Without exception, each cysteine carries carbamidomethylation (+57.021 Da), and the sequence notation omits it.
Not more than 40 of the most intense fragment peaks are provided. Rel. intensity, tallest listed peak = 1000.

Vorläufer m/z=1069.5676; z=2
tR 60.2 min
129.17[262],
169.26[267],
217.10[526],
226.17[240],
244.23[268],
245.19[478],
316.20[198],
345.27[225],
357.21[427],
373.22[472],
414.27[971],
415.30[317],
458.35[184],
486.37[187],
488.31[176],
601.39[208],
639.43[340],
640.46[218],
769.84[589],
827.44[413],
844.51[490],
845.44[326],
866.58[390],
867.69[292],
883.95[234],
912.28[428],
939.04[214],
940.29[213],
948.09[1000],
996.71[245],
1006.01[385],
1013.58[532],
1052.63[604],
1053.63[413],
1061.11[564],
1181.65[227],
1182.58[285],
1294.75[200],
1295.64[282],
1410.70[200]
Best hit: IMAGLDKDIEGEARPQPGIK, probability 0.99
PTMs: none | Mass error: +0.2 ppm | Bond coverage: 13 of 19 | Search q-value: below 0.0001 | Precursor neutral mass: 2137.121 Da | Residues the ladder does not order: I1-M2, K7-D8, G11-E12, A13-R14, P15-Q16, P17-G18
Peaks accounted for: y1-H2O (129.17), a2 (217.10), b2 (245.19), b3 (316.20), a4 (345.27), b4 (373.22), y4 (414.27), y4 13C (415.30), a5 (458.35), b5 (486.37), b6 (601.39), y6 (639.43), y14^2 (769.84), b8 (844.51), b8 13C (845.44), y8 (866.58), y16^2 (883.95), y17^2 (912.28), b18^2 (940.29), b19^2 (996.71), y10 (1052.63), y10 13C (1053.63), y11 (1181.65), y12 (1294.75)

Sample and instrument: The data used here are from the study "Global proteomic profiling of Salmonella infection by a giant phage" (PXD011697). The sample was obtained from Salmonella phage SPN3US. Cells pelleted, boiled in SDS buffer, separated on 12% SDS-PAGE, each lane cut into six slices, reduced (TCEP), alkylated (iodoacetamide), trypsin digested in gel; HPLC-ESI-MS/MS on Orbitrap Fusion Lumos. Sample details: material: cells; medium: M9CA medium with glucose. The peptides come from proteins digested with trypsin. What were the spectra measured on? Orbitrap Fusion Lumos. Fragments were measured at unit resolution, so match them within 0.5 m/z.